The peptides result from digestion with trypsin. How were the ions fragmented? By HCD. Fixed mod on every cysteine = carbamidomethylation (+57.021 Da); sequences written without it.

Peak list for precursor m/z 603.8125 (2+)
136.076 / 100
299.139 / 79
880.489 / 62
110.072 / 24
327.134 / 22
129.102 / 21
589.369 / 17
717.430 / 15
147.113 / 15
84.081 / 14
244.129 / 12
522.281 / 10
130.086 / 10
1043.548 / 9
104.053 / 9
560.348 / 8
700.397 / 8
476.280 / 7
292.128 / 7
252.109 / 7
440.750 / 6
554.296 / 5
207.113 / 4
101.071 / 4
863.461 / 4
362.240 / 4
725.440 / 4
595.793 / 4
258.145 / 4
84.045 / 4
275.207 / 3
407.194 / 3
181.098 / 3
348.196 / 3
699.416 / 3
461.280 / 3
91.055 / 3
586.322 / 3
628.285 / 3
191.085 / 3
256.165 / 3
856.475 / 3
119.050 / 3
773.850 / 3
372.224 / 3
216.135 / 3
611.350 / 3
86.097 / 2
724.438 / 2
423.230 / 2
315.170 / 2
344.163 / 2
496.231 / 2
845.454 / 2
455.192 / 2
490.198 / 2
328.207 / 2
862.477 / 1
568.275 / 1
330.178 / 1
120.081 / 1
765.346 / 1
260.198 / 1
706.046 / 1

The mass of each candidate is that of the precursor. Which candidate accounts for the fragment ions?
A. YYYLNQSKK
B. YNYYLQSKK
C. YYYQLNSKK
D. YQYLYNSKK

Option C. For the b and y ions, the match counts are 10 for A, 5 for B, 12 for C and 9 for D.

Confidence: 0.99
Peaks accounted for:
Imm-Y 136.08
a2 299.14
y7 880.49
b2 327.13
y1-H2O 129.10
y5 589.37
y6 717.43
y1 147.11
Imm-K-NH3 84.08
y8^2 522.28
y1-NH3 130.09
y8 1043.55
y6-NH3 700.40
y4 476.28
int(YQ) 292.13
y7^2 440.75
Imm-Q 101.07
y7-NH3 863.46
y3 362.24
Imm-Q-NH3 84.05
y2 275.21
y6-H2O 699.42
int(SK) 216.14
Imm-L/I 86.10
int(YYQ) 455.19
b3 490.20
y7-H2O 862.48
int(YYQL) 568.28
int(NSK) 330.18